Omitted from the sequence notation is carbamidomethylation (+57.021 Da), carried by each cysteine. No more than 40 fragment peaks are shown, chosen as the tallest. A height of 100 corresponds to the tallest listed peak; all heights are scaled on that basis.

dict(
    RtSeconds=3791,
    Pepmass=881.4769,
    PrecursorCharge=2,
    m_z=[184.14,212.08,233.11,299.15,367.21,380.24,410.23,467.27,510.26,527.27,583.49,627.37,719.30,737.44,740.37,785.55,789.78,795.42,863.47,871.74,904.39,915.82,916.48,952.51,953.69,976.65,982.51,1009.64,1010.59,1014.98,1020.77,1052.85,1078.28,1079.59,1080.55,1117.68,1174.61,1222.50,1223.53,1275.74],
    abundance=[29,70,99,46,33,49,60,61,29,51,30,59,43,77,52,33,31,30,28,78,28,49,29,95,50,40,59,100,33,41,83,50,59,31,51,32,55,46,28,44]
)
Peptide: EEEVTGPVIAPLFPQK(+8.01), 90%
PTMs: a heavy SILAC label on K16
Mass error: -2.7 ppm
Cleavages seen: 7 of 15
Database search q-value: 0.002
Source protein: U5 small nuclear ribonucleoprotein 200 kDa helicase (SNRNP200, O75643)
Location: 2044-2059
Protein's organism: Homo sapiens
Neutral mass: 1760.939 Da
Order taken from the database: E1-V4, V8-A10, P11-L12, P14-K16
Explained peaks: y9 1020.77, y6 737.44, y11 1174.61, y4 527.27, y3 380.24, y12 1275.74, y10 1117.68, y4-NH3 510.26, y8-NH3 904.39

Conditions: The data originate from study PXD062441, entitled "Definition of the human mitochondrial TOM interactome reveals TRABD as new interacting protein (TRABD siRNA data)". Sample source (organism): Homo sapiens. The digestion used trypsin. MS/MS on Orbitrap Ascend, fragmentation by HCD. MS2 resolution: low (0.5 m/z tolerance).